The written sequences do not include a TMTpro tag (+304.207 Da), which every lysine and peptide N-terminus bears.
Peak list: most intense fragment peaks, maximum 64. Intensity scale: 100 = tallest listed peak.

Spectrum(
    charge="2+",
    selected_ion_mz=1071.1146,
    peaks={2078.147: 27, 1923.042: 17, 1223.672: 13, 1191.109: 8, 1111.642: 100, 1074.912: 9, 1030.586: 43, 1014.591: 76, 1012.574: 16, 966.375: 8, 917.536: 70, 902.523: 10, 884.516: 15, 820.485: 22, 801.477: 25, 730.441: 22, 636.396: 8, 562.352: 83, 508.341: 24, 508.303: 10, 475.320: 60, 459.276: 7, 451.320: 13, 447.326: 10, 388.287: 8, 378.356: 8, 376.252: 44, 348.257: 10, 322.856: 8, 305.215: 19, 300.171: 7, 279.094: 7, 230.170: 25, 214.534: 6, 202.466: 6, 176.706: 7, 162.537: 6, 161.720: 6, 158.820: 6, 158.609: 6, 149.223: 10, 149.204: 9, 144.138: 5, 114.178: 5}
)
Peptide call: AVSPAATQPPPPSGAGK
Reliability: 0.99
Modifications: only the fixed ones; Monoisotopic mass: 2140.2137 Da; Precursor mass error: +0.4 ppm; Matched intensity: 74%; Cleavages seen: 13 of 16; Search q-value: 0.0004; Observed mass: 2140.215 Da; Order not shown by the fragments: P4-A5, P12-S13, G14-A15
Fragment annotation: y(1) (451.320), y(2) (508.341), y(4) (636.396), y(6) (820.485), y(7) (917.536), y(8) (1014.591), y(9) (1111.642), b(1) (376.252), b(2) (475.320), b(3) (562.352), b(5) (730.441), b(6) (801.477), b(7) (902.523), b(8) (1030.586), b(7)-H2O (884.516), b(8)-H2O (1012.574), a(1) (348.257), a(2) (447.326), cleaved tag (305.215)

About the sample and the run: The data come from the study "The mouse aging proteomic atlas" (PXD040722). The sample originates from Mus musculus. Conditions of this sample: strain: C57BL/6J; genotype: wild type; mixed in run: ages 6, 15, 24 and 30 months. Proteins were proteolysed with trypsin. Mass spectrometer: Orbitrap Fusion Lumos.